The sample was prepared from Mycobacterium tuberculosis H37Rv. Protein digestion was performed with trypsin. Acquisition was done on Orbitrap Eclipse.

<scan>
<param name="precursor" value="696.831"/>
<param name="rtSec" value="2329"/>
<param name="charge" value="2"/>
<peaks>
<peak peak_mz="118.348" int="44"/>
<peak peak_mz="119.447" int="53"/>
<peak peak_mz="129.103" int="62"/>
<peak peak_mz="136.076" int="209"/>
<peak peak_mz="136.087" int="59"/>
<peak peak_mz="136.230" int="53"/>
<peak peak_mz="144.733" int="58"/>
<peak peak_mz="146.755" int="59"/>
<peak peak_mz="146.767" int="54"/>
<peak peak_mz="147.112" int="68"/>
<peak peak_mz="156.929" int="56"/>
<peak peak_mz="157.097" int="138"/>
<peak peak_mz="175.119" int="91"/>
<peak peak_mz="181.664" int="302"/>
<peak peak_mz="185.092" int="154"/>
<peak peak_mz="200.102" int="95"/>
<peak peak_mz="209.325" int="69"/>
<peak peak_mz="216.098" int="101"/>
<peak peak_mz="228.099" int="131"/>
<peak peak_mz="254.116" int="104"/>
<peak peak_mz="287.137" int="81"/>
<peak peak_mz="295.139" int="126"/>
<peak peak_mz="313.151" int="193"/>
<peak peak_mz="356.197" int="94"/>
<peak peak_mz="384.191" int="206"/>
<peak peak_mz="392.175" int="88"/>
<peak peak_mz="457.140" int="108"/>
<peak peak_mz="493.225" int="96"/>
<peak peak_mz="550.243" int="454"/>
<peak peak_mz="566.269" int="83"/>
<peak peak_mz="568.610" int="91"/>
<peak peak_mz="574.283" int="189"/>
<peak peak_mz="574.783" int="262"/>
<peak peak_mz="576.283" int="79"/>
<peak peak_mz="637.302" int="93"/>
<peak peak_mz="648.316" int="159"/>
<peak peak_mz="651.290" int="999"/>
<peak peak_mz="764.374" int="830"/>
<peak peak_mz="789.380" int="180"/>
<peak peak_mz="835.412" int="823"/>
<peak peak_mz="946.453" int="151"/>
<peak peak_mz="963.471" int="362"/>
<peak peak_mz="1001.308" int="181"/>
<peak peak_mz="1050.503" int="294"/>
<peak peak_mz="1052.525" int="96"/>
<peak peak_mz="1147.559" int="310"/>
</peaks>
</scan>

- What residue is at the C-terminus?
  Arginine, symbol R.

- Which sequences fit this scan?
  ASSPSQAITGTGC(+57.02)R [99%]

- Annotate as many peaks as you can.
  y1 (175.12), y3 (392.18), y4 (493.23), y5 (550.24), y6 (651.29), y7 (764.37), y8 (835.41), y9 (963.47), y10 (1050.50), y11 (1147.56), y11²⁺ (574.28), y9-NH3 (946.45), b3-H2O (228.10), int SP-CO (157.10), int SP (185.09), int QA (200.10), int SQ (216.10), int SQA (287.14), int PSQ-H2O (295.14), int PSQ (313.15), int PSQA (384.19), y11²⁺+i (574.78)

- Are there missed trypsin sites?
  None present.